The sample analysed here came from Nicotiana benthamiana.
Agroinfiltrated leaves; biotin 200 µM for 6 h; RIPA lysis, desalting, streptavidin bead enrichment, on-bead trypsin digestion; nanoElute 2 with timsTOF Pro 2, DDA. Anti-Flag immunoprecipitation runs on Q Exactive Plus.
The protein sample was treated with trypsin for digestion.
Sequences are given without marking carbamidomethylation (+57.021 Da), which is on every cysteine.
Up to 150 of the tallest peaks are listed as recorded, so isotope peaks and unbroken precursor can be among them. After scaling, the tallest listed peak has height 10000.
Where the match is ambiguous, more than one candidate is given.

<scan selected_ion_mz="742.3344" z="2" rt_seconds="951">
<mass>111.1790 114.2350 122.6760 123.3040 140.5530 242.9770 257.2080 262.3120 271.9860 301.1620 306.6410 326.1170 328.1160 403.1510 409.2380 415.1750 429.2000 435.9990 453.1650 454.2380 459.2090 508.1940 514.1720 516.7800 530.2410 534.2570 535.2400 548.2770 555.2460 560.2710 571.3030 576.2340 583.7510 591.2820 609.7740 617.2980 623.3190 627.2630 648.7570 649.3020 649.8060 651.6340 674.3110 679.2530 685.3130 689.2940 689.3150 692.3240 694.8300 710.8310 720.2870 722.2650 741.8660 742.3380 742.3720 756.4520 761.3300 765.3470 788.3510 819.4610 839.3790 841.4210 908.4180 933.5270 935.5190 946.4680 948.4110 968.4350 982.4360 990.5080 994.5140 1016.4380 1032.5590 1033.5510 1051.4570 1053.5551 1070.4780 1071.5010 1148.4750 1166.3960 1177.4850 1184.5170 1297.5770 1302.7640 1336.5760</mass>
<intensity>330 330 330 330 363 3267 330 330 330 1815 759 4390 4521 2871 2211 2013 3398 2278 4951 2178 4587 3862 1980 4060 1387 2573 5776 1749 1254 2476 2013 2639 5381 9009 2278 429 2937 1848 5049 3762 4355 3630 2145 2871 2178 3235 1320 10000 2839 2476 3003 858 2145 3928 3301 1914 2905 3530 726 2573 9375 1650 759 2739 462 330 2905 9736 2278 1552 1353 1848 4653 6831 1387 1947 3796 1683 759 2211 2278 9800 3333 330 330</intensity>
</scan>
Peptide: DAIDTEFTGSDGQK
Confidence: 99%
Modifications: none | Precursor error: +4.6 ppm | Intensity explained: 38% | Bonds covered: 8 of 13 | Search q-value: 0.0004 | Stretches of unproven order: D1-A2, S10-K14
Fragment ions: 692.3240 y7 | 1184.5170 y11 | 968.4350 y9 | 839.3790 y8 | 591.2820 y6 | 535.2400 y10++ | 583.7510 y11-H2O++ | 459.2090 int(IDTE) | 649.8060 y12++ iso1 | 742.3380 precursor++ | 649.3020 y12++ | 1297.5770 y12 | 534.2570 y5 | 674.3110 y7-H2O | 415.1750 b4 | 627.2630 b6-H2O | 1051.4570 y10-H2O